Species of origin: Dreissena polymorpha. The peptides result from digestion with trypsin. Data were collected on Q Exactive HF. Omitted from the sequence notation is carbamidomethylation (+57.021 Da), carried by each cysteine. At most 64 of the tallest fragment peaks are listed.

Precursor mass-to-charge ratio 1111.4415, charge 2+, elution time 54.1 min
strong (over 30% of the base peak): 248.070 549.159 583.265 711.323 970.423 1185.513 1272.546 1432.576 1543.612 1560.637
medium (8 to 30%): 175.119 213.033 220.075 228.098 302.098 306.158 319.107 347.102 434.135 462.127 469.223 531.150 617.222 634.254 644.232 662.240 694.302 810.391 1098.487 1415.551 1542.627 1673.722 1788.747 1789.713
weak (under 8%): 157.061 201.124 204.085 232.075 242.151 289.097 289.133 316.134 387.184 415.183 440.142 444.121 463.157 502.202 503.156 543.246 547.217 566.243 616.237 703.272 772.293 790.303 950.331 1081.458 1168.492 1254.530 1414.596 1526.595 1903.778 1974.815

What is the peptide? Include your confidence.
{"SCADDIQCSSQCVQNYMR": "near certain"}

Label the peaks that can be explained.
* 175.12 = y1+
* 220.08 = a2+
* 232.08 = internal CA
* 242.15 = internal IQ
* 248.07 = b2+
* 289.10 = internal QC
* 289.13 = y2-NH3+
* 302.10 = internal ADD
* 306.16 = y2+
* 319.11 = b3+
* 347.10 = internal CAD
* 415.18 = internal ADDI
* 434.14 = b4+
* 462.13 = internal CADD
* 463.16 = internal QCSS
* 469.22 = y3+
* 531.15 = b5-H2O+
* 549.16 = b5+
* 566.24 = y4-NH3+
* 583.27 = y4+
* 634.25 = a6+
* 644.23 = b6-H2O+
* 662.24 = b6+
* 694.30 = y5-NH3+
* 711.32 = y5+
* 772.29 = b7-H2O+
* 790.30 = b7+
* 810.39 = y6+
* 950.33 = b8+
* 970.42 = y7+
* 1081.46 = y8-NH3+
* 1098.49 = y8+
* 1168.49 = y9-NH3+
* 1185.51 = y9+
* 1254.53 = y10-H2O+
* 1272.55 = y10+
* 1415.55 = y11-NH3+
* 1432.58 = y11+
* 1542.63 = y12-H2O+
* 1543.61 = y12-NH3+
* 1560.64 = y12+
* 1673.72 = y13+
* 1788.75 = y14+
* 1903.78 = y15+
* 1974.82 = y16+

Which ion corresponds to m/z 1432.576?
You are looking at y11+ at m/z 1432.576, which corresponds to the last 11 residues (CSSQCVQNYMR), charge 1+.

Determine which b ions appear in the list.
b2, b3, b4, b5, b6, b7 and b8.